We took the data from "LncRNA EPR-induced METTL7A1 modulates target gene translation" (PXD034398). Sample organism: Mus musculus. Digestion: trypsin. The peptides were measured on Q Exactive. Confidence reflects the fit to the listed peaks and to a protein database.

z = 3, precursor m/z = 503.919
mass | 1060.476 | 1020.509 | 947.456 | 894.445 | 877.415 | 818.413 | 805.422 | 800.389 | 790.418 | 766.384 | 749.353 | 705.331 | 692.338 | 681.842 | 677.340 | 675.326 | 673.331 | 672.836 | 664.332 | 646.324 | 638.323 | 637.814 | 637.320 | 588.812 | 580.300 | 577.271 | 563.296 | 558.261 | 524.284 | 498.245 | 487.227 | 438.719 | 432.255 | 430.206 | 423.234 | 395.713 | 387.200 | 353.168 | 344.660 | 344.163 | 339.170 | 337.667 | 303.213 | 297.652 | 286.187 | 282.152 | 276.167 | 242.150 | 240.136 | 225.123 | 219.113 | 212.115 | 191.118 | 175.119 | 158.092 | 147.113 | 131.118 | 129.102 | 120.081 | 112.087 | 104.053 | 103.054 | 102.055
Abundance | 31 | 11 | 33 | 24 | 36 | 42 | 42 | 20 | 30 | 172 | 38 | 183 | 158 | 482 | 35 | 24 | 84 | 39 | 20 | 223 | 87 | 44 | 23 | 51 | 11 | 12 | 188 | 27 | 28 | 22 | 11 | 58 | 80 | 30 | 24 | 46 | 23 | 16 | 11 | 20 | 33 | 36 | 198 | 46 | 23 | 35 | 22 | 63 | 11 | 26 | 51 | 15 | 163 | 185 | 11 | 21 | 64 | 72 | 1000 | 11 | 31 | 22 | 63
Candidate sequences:
#1 FADRSQLEMEKR [secure, 99%]
Modifications: none
Elemental formula: C63H104N20O21S
Share of listed intensity explained: 80%
Backbone bonds with an ion: 11 of 11
Source protein: Protein phosphatase 1 regulatory subunit 12A (Ppp1r12a, Q9DBR7)
Location: 973-984
Organism: Mus musculus
Residues the ladder does not order: none
Peak identities: 175.119 y1, 303.213 y2, 432.255 y3, 563.296 y4, 282.152 y4 2+, 692.338 y5, 805.422 y6, 1020.509 y8, 588.812 y9 2+, 646.324 y10 2+, 681.842 y11 2+, 219.113 b2, 577.271 b5, 705.331 b6, 353.168 b6 2+, 818.413 b7, 947.456 b8, 158.092 y1-NH3, 286.187 y2-NH3, 337.667 y5-H2O 2+, 580.300 y9-NH3 2+, 637.320 y10-H2O 2+, 637.814 y10-NH3 2+, 672.836 y11-H2O 2+, 673.331 y11-NH3 2+, 344.163 b6-H2O 2+, 1060.476 b9-H2O, 191.118 a2, 677.340 a6, 790.418 a7, 498.245 parent-NH3 3+, 242.150 internal QL, 430.206 internal ADRS, 487.227 internal DRSQ, 102.055 imm E, 104.053 imm M, 112.087 imm R-NH3, 120.081 imm F